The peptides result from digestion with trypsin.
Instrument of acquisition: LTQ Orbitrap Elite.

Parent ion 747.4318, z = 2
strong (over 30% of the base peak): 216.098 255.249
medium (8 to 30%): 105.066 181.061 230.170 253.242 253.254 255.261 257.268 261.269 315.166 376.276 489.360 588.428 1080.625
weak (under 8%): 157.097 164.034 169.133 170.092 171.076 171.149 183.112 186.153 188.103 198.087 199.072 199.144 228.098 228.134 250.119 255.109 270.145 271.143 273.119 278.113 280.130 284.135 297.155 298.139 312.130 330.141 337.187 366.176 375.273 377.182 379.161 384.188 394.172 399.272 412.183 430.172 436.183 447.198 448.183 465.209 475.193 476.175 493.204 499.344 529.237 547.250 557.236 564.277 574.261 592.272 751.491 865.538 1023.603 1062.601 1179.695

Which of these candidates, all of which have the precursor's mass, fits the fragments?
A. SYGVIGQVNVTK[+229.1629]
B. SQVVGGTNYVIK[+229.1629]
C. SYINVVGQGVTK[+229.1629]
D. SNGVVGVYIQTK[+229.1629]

B, namely SQVVGGTNYVIK[+229.1629].

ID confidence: secure
Annotation: 216.10 [b2] | 489.36 [y2] | 376.28 [y1] | 588.43 [y3] | 315.17 [b3] | 230.17 [cleaved tag] | 1080.63 [y8] | 751.49 [y4] | 199.07 [b2-17] | 865.54 [y5] | 188.10 [a2] | 198.09 [b2-18] | 171.15 [internal VV-28] | 1179.70 [y9] | 1023.60 [y7] | 278.11 [internal NY] | 250.12 [internal NY-28] | 330.14 [internal GGTN] | 157.10 [internal VG] | 297.16 [b3-18] | 298.14 [b3-17] | 255.11 [internal GTN-18] | 273.12 [internal GTN] | 379.16 [internal TNY] | 199.14 [internal VV] | 377.18 [internal NYV] | 436.18 [internal GTNY] | 228.13 [internal QV]